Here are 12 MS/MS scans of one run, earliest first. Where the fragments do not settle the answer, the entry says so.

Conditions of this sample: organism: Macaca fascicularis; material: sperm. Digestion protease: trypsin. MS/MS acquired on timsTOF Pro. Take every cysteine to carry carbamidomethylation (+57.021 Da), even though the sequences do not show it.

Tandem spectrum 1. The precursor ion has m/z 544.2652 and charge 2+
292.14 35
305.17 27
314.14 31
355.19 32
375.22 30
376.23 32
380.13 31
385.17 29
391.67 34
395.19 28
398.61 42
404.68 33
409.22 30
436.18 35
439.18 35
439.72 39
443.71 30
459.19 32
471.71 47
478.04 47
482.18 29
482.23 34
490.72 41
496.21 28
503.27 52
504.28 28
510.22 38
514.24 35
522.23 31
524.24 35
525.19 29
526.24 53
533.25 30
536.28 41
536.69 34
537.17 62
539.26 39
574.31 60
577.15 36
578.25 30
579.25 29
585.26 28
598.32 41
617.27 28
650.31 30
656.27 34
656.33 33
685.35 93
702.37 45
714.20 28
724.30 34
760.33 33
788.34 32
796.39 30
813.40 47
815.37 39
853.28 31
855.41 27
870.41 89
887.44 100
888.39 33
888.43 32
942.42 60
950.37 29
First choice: AEGQQAQVEK
Confidence in the match: fairly high, 90%
Molecular formula: C44H74N14O18 | Mass error: -13.5 ppm | Intensity explained: 25% | Bonds covered: 5 of 9 | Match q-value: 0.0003
Labelled peaks:
292.14 35 ?
305.17 27 ?
314.14 31 ?
355.19 32 ?
375.22 30 y3
376.23 32 ?
380.13 31 ?
385.17 29 ?
391.67 34 ?
395.19 28 ?
398.61 42 ?
404.68 33 ?
409.22 30 ?
436.18 35 ?
439.18 35 ?
439.72 39 ?
443.71 30 ?
459.19 32 ?
471.71 47 ?
478.04 47 ?
482.18 29 ?
482.23 34 ?
490.72 41 ?
496.21 28 b5-H2O
503.27 52 y4
504.28 28 ?
510.22 38 ?
514.24 35 b5
522.23 31 ?
524.24 35 ?
525.19 29 ?
526.24 53 ?
533.25 30 ?
536.28 41 ?
536.69 34 ?
537.17 62 ?
539.26 39 ?
574.31 60 y5
577.15 36 ?
578.25 30 ?
579.25 29 ?
585.26 28 b6
598.32 41 ?
617.27 28 ?
650.31 30 ?
656.27 34 ?
656.33 33 ?
685.35 93 y6-NH3
702.37 45 y6
714.20 28 ?
724.30 34 ?
760.33 33 ?
788.34 32 ?
796.39 30 ?
813.40 47 y7-NH3
815.37 39 ?
853.28 31 ?
855.41 27 ?
870.41 89 y8-NH3
887.44 100 y8
888.39 33 ?
888.43 32 ?
942.42 60 ?
950.37 29 ?

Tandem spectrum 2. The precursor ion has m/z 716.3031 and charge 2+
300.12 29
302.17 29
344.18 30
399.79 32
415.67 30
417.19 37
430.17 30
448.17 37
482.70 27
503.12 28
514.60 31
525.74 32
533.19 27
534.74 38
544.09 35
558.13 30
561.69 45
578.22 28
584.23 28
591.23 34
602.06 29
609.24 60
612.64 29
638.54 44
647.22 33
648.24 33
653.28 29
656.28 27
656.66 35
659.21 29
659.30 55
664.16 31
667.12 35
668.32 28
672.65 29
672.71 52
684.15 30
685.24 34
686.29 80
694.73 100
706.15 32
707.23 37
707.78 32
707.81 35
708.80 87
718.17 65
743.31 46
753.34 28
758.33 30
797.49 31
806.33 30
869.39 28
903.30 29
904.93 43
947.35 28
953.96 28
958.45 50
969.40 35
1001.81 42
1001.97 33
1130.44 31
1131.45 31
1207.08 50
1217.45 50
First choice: DTEEGPKEEDSPV
Confidence in the match: fairly high, 90%
Molecular formula: C58H90N14O28 | Mass error: -9.2 ppm | Intensity explained: 11% | Bonds covered: 3 of 12 | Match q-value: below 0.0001
Labelled peaks:
300.12 29 ?
302.17 29 y3
344.18 30 ?
399.79 32 ?
415.67 30 ?
417.19 37 y4
430.17 30 ?
448.17 37 ?
482.70 27 ?
503.12 28 ?
514.60 31 ?
525.74 32 ?
533.19 27 ?
534.74 38 y10-H2O++
544.09 35 ?
558.13 30 ?
561.69 45 ?
578.22 28 ?
584.23 28 ?
591.23 34 ?
602.06 29 ?
609.24 60 b11++
612.64 29 ?
638.54 44 ?
647.22 33 ?
648.24 33 ?
653.28 29 ?
656.28 27 ?
656.66 35 ?
659.21 29 ?
659.30 55 ?
664.16 31 ?
667.12 35 ?
668.32 28 ?
672.65 29 ?
672.71 52 ?
684.15 30 ?
685.24 34 ?
686.29 80 ?
694.73 100 ?
706.15 32 ?
707.23 37 ?
707.78 32 precursor-NH3++
707.81 35 ?
708.80 87 ?
718.17 65 ?
743.31 46 ?
753.34 28 ?
758.33 30 ?
797.49 31 ?
806.33 30 ?
869.39 28 ?
903.30 29 ?
904.93 43 ?
947.35 28 ?
953.96 28 ?
958.45 50 ?
969.40 35 ?
1001.81 42 ?
1001.97 33 ?
1130.44 31 b10
1131.45 31 b10 13C
1207.08 50 ?
1217.45 50 ?

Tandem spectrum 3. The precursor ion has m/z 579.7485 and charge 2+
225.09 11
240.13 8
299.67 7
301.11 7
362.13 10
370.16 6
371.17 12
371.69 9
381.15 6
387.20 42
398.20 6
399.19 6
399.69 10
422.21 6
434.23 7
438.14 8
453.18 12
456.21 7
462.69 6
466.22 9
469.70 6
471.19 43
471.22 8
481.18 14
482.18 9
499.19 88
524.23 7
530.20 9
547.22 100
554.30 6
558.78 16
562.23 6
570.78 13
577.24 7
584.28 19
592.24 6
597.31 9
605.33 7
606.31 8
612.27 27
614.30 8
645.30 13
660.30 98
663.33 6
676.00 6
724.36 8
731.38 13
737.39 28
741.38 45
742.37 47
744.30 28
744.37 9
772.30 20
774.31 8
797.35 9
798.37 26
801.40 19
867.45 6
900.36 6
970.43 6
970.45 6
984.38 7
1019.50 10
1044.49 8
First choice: [-17.0265]-QYSHLCPDR
Confidence in the match: high, 99%
Molecular formula: C49H71N15O16S | Mass error: -8.6 ppm | Intensity explained: 51% | Bonds covered: 6 of 8 | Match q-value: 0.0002
Labelled peaks:
225.09 11 ?
240.13 8 ?
299.67 7 ?
301.11 7 ?
362.13 10 b3
370.16 6 y3-NH3
371.17 12 ?
371.69 9 ?
381.15 6 ?
387.20 42 y3
398.20 6 ?
399.19 6 y6++
399.69 10 ?
422.21 6 ?
434.23 7 ?
438.14 8 ?
453.18 12 ?
456.21 7 ?
462.69 6 ?
466.22 9 ?
469.70 6 ?
471.19 43 a4
471.22 8 ?
481.18 14 b4-H2O
482.18 9 ?
499.19 88 b4
524.23 7 y8++
530.20 9 y4-NH3
547.22 100 y4
554.30 6 ?
558.78 16 ?
562.23 6 ?
570.78 13 ?
577.24 7 ?
584.28 19 a5
592.24 6 ?
597.31 9 ?
605.33 7 ?
606.31 8 ?
612.27 27 b5
614.30 8 ?
645.30 13 ?
660.30 98 y5
663.33 6 ?
676.00 6 ?
724.36 8 ?
731.38 13 ?
737.39 28 ?
741.38 45 ?
742.37 47 ?
744.30 28 a6
744.37 9 ?
772.30 20 b6
774.31 8 ?
797.35 9 y6
798.37 26 ?
801.40 19 ?
867.45 6 ?
900.36 6 ?
970.43 6 ?
970.45 6 ?
984.38 7 b8
1019.50 10 ?
1044.49 8 ?

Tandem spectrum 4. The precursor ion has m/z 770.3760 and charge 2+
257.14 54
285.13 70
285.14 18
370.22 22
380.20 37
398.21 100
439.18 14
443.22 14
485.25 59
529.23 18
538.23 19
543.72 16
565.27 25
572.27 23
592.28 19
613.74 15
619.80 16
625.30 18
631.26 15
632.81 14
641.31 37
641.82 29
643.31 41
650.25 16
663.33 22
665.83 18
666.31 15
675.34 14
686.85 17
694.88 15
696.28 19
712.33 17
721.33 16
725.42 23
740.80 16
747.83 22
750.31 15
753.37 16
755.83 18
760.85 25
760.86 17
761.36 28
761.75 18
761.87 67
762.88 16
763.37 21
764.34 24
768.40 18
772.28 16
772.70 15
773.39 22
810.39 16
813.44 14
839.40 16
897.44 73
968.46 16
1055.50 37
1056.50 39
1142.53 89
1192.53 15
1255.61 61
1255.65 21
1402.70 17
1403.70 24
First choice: HFISSASFVSNTSR
Confidence in the match: fairly high, 90%
Molecular formula: C67H102N20O22 | Mass error: -6.7 ppm | Intensity explained: 52% | Bonds covered: 7 of 13 | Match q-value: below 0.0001
Labelled peaks:
257.14 54 a2
285.13 70 b2
285.14 18 ?
370.22 22 a3
380.20 37 b3-H2O
398.21 100 b3
439.18 14 ?
443.22 14 ?
485.25 59 b4
529.23 18 ?
538.23 19 ?
543.72 16 ?
565.27 25 ?
572.27 23 b5
592.28 19 ?
613.74 15 ?
619.80 16 ?
625.30 18 b6-H2O
631.26 15 ?
632.81 14 ?
641.31 37 ?
641.82 29 ?
643.31 41 b6
650.25 16 ?
663.33 22 y6
665.83 18 ?
666.31 15 ?
675.34 14 ?
686.85 17 ?
694.88 15 ?
696.28 19 ?
712.33 17 b7-H2O
721.33 16 ?
725.42 23 ?
740.80 16 ?
747.83 22 ?
750.31 15 ?
753.37 16 ?
755.83 18 ?
760.85 25 ?
760.86 17 ?
761.36 28 precursor-H2O++
761.75 18 ?
761.87 67 precursor-NH3++
762.88 16 ?
763.37 21 ?
764.34 24 ?
768.40 18 ?
772.28 16 ?
772.70 15 ?
773.39 22 ?
810.39 16 y7
813.44 14 ?
839.40 16 ?
897.44 73 y8
968.46 16 y9
1055.50 37 y10
1056.50 39 y10 13C
1142.53 89 y11
1192.53 15 ?
1255.61 61 y12
1255.65 21 ?
1402.70 17 ?
1403.70 24 ?

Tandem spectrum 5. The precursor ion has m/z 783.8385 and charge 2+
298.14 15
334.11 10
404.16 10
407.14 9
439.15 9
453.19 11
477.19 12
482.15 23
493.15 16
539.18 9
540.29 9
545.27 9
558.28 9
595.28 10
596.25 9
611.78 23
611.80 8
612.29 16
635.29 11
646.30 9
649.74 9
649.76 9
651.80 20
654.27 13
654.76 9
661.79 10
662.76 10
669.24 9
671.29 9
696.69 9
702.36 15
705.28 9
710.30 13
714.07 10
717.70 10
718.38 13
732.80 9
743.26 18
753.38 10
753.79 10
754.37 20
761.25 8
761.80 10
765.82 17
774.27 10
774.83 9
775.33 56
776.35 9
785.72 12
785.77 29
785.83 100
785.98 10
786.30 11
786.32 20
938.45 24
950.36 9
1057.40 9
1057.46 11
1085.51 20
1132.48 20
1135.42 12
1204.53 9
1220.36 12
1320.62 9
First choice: DNDHFNAMTSLSSK
Confidence in the match: fairly high, 90%
Molecular formula: C64H99N19O25S | Mass error: -9.9 ppm | Intensity explained: 17% | Bonds covered: 4 of 13 | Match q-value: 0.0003
Labelled peaks:
298.14 15 ?
334.11 10 ?
404.16 10 ?
407.14 9 ?
439.15 9 ?
453.19 11 ?
477.19 12 ?
482.15 23 b4
493.15 16 ?
539.18 9 ?
540.29 9 ?
545.27 9 ?
558.28 9 ?
595.28 10 ?
596.25 9 ?
611.78 23 ?
611.80 8 y11++
612.29 16 ?
635.29 11 ?
646.30 9 ?
649.74 9 ?
649.76 9 ?
651.80 20 ?
654.27 13 ?
654.76 9 ?
661.79 10 ?
662.76 10 ?
669.24 9 ?
671.29 9 ?
696.69 9 ?
702.36 15 ?
705.28 9 ?
710.30 13 ?
714.07 10 ?
717.70 10 ?
718.38 13 ?
732.80 9 ?
743.26 18 b6
753.38 10 ?
753.79 10 ?
754.37 20 ?
761.25 8 ?
761.80 10 ?
765.82 17 ?
774.27 10 ?
774.83 9 precursor-H2O++
775.33 56 precursor-NH3++
776.35 9 ?
785.72 12 ?
785.77 29 ?
785.83 100 ?
785.98 10 ?
786.30 11 ?
786.32 20 ?
938.45 24 y9
950.36 9 ?
1057.40 9 ?
1057.46 11 ?
1085.51 20 y10
1132.48 20 ?
1135.42 12 ?
1204.53 9 ?
1220.36 12 ?
1320.62 9 ?

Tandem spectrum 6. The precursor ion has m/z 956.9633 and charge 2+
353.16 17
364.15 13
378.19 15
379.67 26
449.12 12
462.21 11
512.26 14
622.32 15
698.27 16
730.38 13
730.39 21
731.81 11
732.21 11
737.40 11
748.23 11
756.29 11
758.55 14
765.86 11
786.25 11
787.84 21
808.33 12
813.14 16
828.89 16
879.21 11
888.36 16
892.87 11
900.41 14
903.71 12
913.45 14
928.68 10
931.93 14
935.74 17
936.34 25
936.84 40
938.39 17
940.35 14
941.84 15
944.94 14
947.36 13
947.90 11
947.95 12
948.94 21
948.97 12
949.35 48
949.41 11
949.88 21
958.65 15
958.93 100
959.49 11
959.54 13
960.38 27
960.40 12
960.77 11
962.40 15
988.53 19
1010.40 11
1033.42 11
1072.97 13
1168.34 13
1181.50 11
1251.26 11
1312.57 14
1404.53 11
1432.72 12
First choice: SHQETDVEPLTNAIGSSK
Confidence in the match: low, 60%
Labelled peaks:
353.16 17 b3
364.15 13 ?
378.19 15 y4
379.67 26 ?
449.12 12 ?
462.21 11 ?
512.26 14 ?
622.32 15 ?
698.27 16 b6
730.38 13 ?
730.39 21 ?
731.81 11 ?
732.21 11 ?
737.40 11 ?
748.23 11 ?
756.29 11 ?
758.55 14 ?
765.86 11 ?
786.25 11 ?
787.84 21 ?
808.33 12 ?
813.14 16 ?
828.89 16 ?
879.21 11 ?
888.36 16 ?
892.87 11 ?
900.41 14 ?
903.71 12 ?
913.45 14 y17++
928.68 10 ?
931.93 14 ?
935.74 17 ?
936.34 25 ?
936.84 40 ?
938.39 17 ?
940.35 14 ?
941.84 15 ?
944.94 14 ?
947.36 13 ?
947.90 11 ?
947.95 12 precursor-H2O++
948.94 21 ?
948.97 12 ?
949.35 48 ?
949.41 11 ?
949.88 21 ?
958.65 15 ?
958.93 100 ?
959.49 11 ?
959.54 13 ?
960.38 27 ?
960.40 12 ?
960.77 11 ?
962.40 15 ?
988.53 19 ?
1010.40 11 ?
1033.42 11 ?
1072.97 13 ?
1168.34 13 ?
1181.50 11 ?
1251.26 11 ?
1312.57 14 ?
1404.53 11 ?
1432.72 12 ?

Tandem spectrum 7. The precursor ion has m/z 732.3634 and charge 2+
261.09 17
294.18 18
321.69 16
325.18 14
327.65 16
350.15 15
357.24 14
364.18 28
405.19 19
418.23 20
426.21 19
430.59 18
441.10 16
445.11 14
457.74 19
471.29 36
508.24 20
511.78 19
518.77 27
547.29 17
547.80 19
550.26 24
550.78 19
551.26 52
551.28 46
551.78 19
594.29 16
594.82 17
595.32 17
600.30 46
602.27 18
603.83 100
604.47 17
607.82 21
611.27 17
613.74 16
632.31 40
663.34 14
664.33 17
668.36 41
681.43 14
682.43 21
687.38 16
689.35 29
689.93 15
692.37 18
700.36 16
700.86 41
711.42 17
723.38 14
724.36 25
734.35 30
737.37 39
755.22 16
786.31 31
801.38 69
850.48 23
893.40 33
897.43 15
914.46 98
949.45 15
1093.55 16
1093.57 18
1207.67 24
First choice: SLYWLHELQM[+15.9949]K
Confidence in the match: high, 99%
Molecular formula: C68H102N16O18S | Mass error: -10.7 ppm | Intensity explained: 25% | Bonds covered: 5 of 10 | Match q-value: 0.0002
Labelled peaks:
261.09 17 ?
294.18 18 ?
321.69 16 ?
325.18 14 ?
327.65 16 ?
350.15 15 ?
357.24 14 ?
364.18 28 b3
405.19 19 ?
418.23 20 ?
426.21 19 ?
430.59 18 ?
441.10 16 ?
445.11 14 ?
457.74 19 y7++
471.29 36 y4-CH4SO
508.24 20 ?
511.78 19 ?
518.77 27 ?
547.29 17 ?
547.80 19 ?
550.26 24 b4
550.78 19 y8++
551.26 52 ?
551.28 46 ?
551.78 19 ?
594.29 16 ?
594.82 17 ?
595.32 17 ?
600.30 46 ?
602.27 18 ?
603.83 100 ?
604.47 17 ?
607.82 21 ?
611.27 17 ?
613.74 16 ?
632.31 40 y9++
663.34 14 b5
664.33 17 y5
668.36 41 ?
681.43 14 ?
682.43 21 ?
687.38 16 ?
689.35 29 ?
689.93 15 ?
692.37 18 ?
700.36 16 precursor-CH4SO++
700.86 41 ?
711.42 17 ?
723.38 14 precursor-H2O++
724.36 25 ?
734.35 30 ?
737.37 39 ?
755.22 16 ?
786.31 31 ?
801.38 69 y6
850.48 23 ?
893.40 33 ?
897.43 15 y7-NH3
914.46 98 y7
949.45 15 ?
1093.55 16 ?
1093.57 18 ?
1207.67 24 ?

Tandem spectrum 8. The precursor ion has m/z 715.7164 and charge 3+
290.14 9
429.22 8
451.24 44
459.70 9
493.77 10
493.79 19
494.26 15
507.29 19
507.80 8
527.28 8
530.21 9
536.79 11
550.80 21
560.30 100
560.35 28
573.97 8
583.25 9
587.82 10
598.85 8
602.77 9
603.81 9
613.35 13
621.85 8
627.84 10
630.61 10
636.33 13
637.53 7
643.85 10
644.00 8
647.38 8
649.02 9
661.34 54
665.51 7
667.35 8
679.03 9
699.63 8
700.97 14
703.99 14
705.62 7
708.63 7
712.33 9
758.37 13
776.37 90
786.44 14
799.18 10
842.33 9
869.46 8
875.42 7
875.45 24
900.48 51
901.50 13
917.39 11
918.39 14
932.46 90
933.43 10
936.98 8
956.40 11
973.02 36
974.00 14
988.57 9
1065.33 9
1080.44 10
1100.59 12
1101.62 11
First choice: LSPIVHLPENIGVDTPTQSK
Confidence in the match: fairly high, 90%
Molecular formula: C95H157N25O31 | Mass error: -9.5 ppm | Intensity explained: 47% | Bonds covered: 9 of 19 | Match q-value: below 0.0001
Labelled peaks:
290.14 9 ?
429.22 8 y8-H2O++
451.24 44 ?
459.70 9 ?
493.77 10 ?
493.79 19 b9++
494.26 15 ?
507.29 19 ?
507.80 8 ?
527.28 8 ?
530.21 9 ?
536.79 11 ?
550.80 21 b10++
560.30 100 y5
560.35 28 int(PIVHL)
573.97 8 ?
583.25 9 ?
587.82 10 ?
598.85 8 ?
602.77 9 ?
603.81 9 ?
613.35 13 ?
621.85 8 ?
627.84 10 ?
630.61 10 ?
636.33 13 ?
637.53 7 ?
643.85 10 ?
644.00 8 ?
647.38 8 b6
649.02 9 y18+++
661.34 54 y6
665.51 7 ?
667.35 8 ?
679.03 9 ?
699.63 8 ?
700.97 14 ?
703.99 14 ?
705.62 7 ?
708.63 7 ?
712.33 9 ?
758.37 13 y7-H2O
776.37 90 y7
786.44 14 ?
799.18 10 ?
842.33 9 ?
869.46 8 ?
875.42 7 ?
875.45 24 y8
900.48 51 ?
901.50 13 ?
917.39 11 ?
918.39 14 ?
932.46 90 y9
933.43 10 ?
936.98 8 ?
956.40 11 ?
973.02 36 y18++
974.00 14 ?
988.57 9 ?
1065.33 9 ?
1080.44 10 ?
1100.59 12 b10
1101.62 11 ?

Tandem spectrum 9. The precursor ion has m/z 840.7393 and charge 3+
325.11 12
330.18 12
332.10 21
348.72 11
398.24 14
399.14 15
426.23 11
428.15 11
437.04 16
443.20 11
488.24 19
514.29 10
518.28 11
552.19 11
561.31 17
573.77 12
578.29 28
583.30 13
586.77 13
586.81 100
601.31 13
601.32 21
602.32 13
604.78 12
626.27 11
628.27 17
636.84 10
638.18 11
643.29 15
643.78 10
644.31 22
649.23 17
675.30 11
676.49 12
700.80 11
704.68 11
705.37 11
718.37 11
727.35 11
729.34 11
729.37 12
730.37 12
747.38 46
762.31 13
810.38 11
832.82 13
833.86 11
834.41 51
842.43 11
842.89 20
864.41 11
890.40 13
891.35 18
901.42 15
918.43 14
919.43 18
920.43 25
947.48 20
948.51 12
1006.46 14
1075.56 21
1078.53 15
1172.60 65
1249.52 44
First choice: STGIEISTESEDVPQLSGETAIEK
Confidence in the match: fairly high, 90%
Molecular formula: C105H174N26O45 | Mass error: -6.6 ppm | Intensity explained: 44% | Bonds covered: 9 of 23 | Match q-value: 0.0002
Labelled peaks:
325.11 12 ?
330.18 12 ?
332.10 21 int(SED)
348.72 11 ?
398.24 14 ?
399.14 15 ?
426.23 11 int(PQLS)
428.15 11 ?
437.04 16 ?
443.20 11 ?
488.24 19 b5
514.29 10 ?
518.28 11 ?
552.19 11 ?
561.31 17 ?
573.77 12 ?
578.29 28 y11-NH3++
583.30 13 b6-H2O
586.77 13 ?
586.81 100 y11++
601.31 13 ?
601.32 21 b6
602.32 13 ?
604.78 12 ?
626.27 11 ?
628.27 17 ?
636.84 10 ?
638.18 11 ?
643.29 15 ?
643.78 10 ?
644.31 22 ?
649.23 17 ?
675.30 11 ?
676.49 12 ?
700.80 11 ?
704.68 11 ?
705.37 11 ?
718.37 11 ?
727.35 11 ?
729.34 11 ?
729.37 12 y7-H2O
730.37 12 y7-NH3
747.38 46 y7
762.31 13 ?
810.38 11 ?
832.82 13 ?
833.86 11 ?
834.41 51 y8
842.43 11 ?
842.89 20 ?
864.41 11 ?
890.40 13 ?
891.35 18 ?
901.42 15 ?
918.43 14 b9
919.43 18 ?
920.43 25 ?
947.48 20 y9
948.51 12 ?
1006.46 14 ?
1075.56 21 y10
1078.53 15 ?
1172.60 65 y11
1249.52 44 b12

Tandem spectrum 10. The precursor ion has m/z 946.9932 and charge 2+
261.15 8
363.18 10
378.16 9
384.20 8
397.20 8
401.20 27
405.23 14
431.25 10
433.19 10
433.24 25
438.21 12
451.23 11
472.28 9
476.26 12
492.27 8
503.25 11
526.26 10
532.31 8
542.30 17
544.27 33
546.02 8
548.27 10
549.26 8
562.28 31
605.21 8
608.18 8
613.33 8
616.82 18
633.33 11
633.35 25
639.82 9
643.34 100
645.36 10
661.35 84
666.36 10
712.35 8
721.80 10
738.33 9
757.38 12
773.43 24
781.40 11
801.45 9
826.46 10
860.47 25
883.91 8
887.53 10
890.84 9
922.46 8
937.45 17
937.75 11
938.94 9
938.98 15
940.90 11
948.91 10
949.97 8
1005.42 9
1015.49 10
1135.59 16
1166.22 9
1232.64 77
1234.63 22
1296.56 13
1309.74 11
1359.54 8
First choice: FLATEVPQFSPSLISEK
Confidence in the match: high, 99%
Molecular formula: C88H137N19O27 | Mass error: -11.2 ppm | Intensity explained: 51% | Bonds covered: 9 of 16 | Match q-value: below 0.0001
Labelled peaks:
261.15 8 b2
363.18 10 y3
378.16 9 ?
384.20 8 ?
397.20 8 ?
401.20 27 int(ATEV)
405.23 14 ?
431.25 10 ?
433.19 10 ?
433.24 25 b4
438.21 12 ?
451.23 11 ?
472.28 9 ?
476.26 12 ?
492.27 8 ?
503.25 11 ?
526.26 10 ?
532.31 8 ?
542.30 17 ?
544.27 33 b5-H2O
546.02 8 ?
548.27 10 ?
549.26 8 ?
562.28 31 b5
605.21 8 ?
608.18 8 ?
613.33 8 ?
616.82 18 y11++
633.33 11 ?
633.35 25 a6
639.82 9 ?
643.34 100 b6-H2O
645.36 10 ?
661.35 84 b6
666.36 10 y12++
712.35 8 ?
721.80 10 ?
738.33 9 ?
757.38 12 ?
773.43 24 y7
781.40 11 y14++
801.45 9 ?
826.46 10 ?
860.47 25 y8
883.91 8 ?
887.53 10 ?
890.84 9 ?
922.46 8 ?
937.45 17 ?
937.75 11 ?
938.94 9 ?
938.98 15 ?
940.90 11 ?
948.91 10 ?
949.97 8 ?
1005.42 9 ?
1015.49 10 ?
1135.59 16 y10
1166.22 9 ?
1232.64 77 y11
1234.63 22 ?
1296.56 13 ?
1309.74 11 ?
1359.54 8 ?

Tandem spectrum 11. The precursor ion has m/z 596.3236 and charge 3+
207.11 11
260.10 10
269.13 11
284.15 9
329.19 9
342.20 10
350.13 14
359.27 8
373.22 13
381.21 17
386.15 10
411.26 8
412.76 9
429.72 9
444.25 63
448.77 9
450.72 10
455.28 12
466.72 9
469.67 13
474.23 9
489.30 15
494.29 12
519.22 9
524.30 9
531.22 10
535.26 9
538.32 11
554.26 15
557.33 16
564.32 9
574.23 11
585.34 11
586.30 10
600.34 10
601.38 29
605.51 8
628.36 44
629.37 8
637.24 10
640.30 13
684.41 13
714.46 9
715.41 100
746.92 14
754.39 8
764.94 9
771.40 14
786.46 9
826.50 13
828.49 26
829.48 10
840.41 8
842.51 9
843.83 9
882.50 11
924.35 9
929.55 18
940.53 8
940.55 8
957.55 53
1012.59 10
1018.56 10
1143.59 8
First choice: MQTPISLSTLSAIATPR
Confidence in the match: fairly high, 90%
Molecular formula: C77H135N21O25S | Mass error: -9.4 ppm | Intensity explained: 39% | Bonds covered: 9 of 16 | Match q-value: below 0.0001
Labelled peaks:
207.11 11 ?
260.10 10 b2
269.13 11 ?
284.15 9 ?
329.19 9 ?
342.20 10 ?
350.13 14 ?
359.27 8 ?
373.22 13 y3
381.21 17 ?
386.15 10 ?
411.26 8 int(PISL)
412.76 9 ?
429.72 9 ?
444.25 63 y4
448.77 9 ?
450.72 10 ?
455.28 12 ?
466.72 9 ?
469.67 13 ?
474.23 9 ?
489.30 15 ?
494.29 12 ?
519.22 9 ?
524.30 9 ?
531.22 10 ?
535.26 9 ?
538.32 11 ?
554.26 15 b5-NH3
557.33 16 y5
564.32 9 ?
574.23 11 ?
585.34 11 ?
586.30 10 ?
600.34 10 y12-NH3++
601.38 29 ?
605.51 8 ?
628.36 44 y6
629.37 8 ?
637.24 10 ?
640.30 13 b6-H2O
684.41 13 ?
714.46 9 ?
715.41 100 y7
746.92 14 ?
754.39 8 b7-NH3
764.94 9 ?
771.40 14 b7
786.46 9 ?
826.50 13 ?
828.49 26 y8
829.48 10 ?
840.41 8 b8-H2O
842.51 9 ?
843.83 9 ?
882.50 11 ?
924.35 9 ?
929.55 18 y9
940.53 8 ?
940.55 8 ?
957.55 53 ?
1012.59 10 ?
1018.56 10 ?
1143.59 8 ?

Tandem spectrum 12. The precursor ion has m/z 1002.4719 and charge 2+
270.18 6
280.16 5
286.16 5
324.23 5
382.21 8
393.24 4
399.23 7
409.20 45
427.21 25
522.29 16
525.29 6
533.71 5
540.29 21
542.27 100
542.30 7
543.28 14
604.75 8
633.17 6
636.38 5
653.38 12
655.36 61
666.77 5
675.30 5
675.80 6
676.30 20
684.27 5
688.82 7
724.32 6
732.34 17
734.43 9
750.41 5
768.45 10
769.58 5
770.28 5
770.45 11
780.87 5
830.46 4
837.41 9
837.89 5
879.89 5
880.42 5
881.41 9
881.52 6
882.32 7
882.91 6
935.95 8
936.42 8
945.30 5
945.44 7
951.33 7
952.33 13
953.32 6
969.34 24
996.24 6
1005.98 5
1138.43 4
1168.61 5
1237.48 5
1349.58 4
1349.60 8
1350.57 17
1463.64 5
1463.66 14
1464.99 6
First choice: NAVCCYNSPAVILPISEP
Confidence in the match: fairly high, 90%
Molecular formula: C87H138N22O28S2 | Mass error: -10.0 ppm | Intensity explained: 37% | Bonds covered: 5 of 17 | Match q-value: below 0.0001
Labelled peaks:
270.18 6 ?
280.16 5 ?
286.16 5 ?
324.23 5 int(ILP)
382.21 8 ?
393.24 4 ?
399.23 7 ?
409.20 45 ?
427.21 25 y4-H2O
522.29 16 ?
525.29 6 ?
533.71 5 ?
540.29 21 ?
542.27 100 y5
542.30 7 ?
543.28 14 ?
604.75 8 ?
633.17 6 ?
636.38 5 ?
653.38 12 ?
655.36 61 y6
666.77 5 ?
675.30 5 ?
675.80 6 ?
676.30 20 ?
684.27 5 ?
688.82 7 ?
724.32 6 ?
732.34 17 ?
734.43 9 ?
750.41 5 ?
768.45 10 y7
769.58 5 ?
770.28 5 ?
770.45 11 ?
780.87 5 ?
830.46 4 ?
837.41 9 ?
837.89 5 ?
879.89 5 ?
880.42 5 ?
881.41 9 ?
881.52 6 ?
882.32 7 b7
882.91 6 ?
935.95 8 ?
936.42 8 ?
945.30 5 ?
945.44 7 ?
951.33 7 b8-H2O
952.33 13 b8-NH3
953.32 6 ?
969.34 24 b8
996.24 6 ?
1005.98 5 ?
1138.43 4 ?
1168.61 5 ?
1237.48 5 ?
1349.58 4 ?
1349.60 8 b12
1350.57 17 ?
1463.64 5 ?
1463.66 14 ?
1464.99 6 ?